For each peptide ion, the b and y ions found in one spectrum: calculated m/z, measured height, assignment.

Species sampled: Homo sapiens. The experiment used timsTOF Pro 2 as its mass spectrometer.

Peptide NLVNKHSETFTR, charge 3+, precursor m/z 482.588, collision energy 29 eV
228.13 42% = b2
276.17 4% = y2
423.24 37% = y3
439.21 51% = y7++
503.26 60% = y8++
524.28 27% = y4
560.28 69% = y9++
609.81 100% = y10++
636.32 31% = b11++
653.33 15% = y5
666.36 63% = y11++
706.40 29% = b6
740.36 32% = y6
877.42 29% = y7
1005.51 23% = y8

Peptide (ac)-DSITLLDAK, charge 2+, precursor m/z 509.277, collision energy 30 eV
245.08 25% = b2
358.16 64% = b3
446.26 12% = y4
459.21 61% = b4
559.34 39% = y5
660.39 74% = y6
773.48 100% = y7

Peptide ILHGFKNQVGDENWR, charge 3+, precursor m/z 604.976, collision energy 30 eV
364.23 58% = b3
475.24 45% = y3
502.23 65% = y8++
519.30 60% = b9++
568.32 57% = b5
604.28 51% = y4
605.32 62% = b11++
623.30 60% = y10++
696.84 67% = y11++
719.31 100% = y5
725.35 73% = y12++
776.33 79% = y6
793.88 62% = y13++
810.46 32% = b7
875.40 41% = y7
938.52 22% = b8
1003.46 43% = y8
1037.59 96% = b9
1117.50 38% = y9

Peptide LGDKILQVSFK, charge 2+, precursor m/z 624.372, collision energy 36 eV
286.14 33% = b3
294.18 64% = y2
381.21 74% = y3
414.23 56% = b4
480.28 100% = y4
527.32 95% = b5
608.34 54% = y5
640.40 53% = b6
721.42 62% = y6
768.46 31% = b7
834.51 98% = y7
867.53 64% = b8
954.56 40% = b9
962.60 29% = y8
1077.63 34% = y9
1101.63 50% = b10
1134.65 66% = y10

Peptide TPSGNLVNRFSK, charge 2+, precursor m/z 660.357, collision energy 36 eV
343.16 67% = b4
381.21 91% = y3
457.20 76% = b5
570.29 50% = b6
651.36 97% = y5
669.36 53% = b7
750.43 91% = y6
863.51 48% = y7
939.50 67% = b9
977.55 51% = y8
1034.57 62% = y9
1121.61 87% = y10
1173.60 100% = b11
1218.66 34% = y11

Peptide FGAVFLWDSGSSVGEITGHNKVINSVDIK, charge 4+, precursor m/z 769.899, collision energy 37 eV
260.20 31% = y2
276.13 39% = b3
375.20 41% = b4
375.22 65% = y3
522.27 39% = b5
635.36 41% = b6
675.37 29% = y6
821.43 28% = b7
833.96 100% = y15++
862.47 19% = y16++
912.00 62% = y17++
936.46 30% = b8
955.52 44% = y18++
1023.49 8% = b9
1027.55 41% = y20++
1071.06 21% = y21++
1128.58 51% = y22++
1221.62 75% = y23++
1254.58 15% = b12
1278.16 37% = y24++
1409.20 53% = b27++
1424.79 35% = y13

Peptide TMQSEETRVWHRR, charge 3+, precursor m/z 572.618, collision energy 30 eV
570.31 28% = y8++
634.83 50% = y9++
678.35 100% = y10++
742.38 45% = y11++
753.43 22% = y5
807.90 50% = y12++
1248.57 31% = b10

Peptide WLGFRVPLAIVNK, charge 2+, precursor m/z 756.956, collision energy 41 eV
261.16 59% = y2
360.22 92% = y3
473.31 36% = y4
657.43 62% = y6
660.36 39% = b5
754.48 30% = y7
759.43 41% = b6
969.57 34% = b8
1040.60 38% = b9
1153.69 100% = b10
1156.72 18% = y10
1252.76 43% = b11
1366.80 47% = b12

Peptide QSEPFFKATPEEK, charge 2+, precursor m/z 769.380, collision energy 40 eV
502.25 59% = y4
603.30 100% = y5
674.34 71% = y6
802.43 95% = y7
949.50 61% = y8
1036.51 64% = b9
1096.57 49% = y9
1193.62 61% = y10
1322.66 42% = y11

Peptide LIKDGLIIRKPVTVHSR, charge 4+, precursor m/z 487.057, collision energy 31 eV
262.15 40% = y2
355.27 41% = b3
399.21 25% = y3
498.28 59% = y4
527.32 15% = b5
540.33 91% = y9++
596.87 38% = y10++
599.33 65% = y5
640.40 30% = b6
653.41 41% = y11++
673.95 27% = b12++
698.39 30% = y6
709.95 42% = y12++
738.46 77% = y13++
753.49 38% = b7
795.45 55% = y7
795.98 100% = y14++
860.02 35% = y15++
923.54 39% = y8
1192.73 19% = y10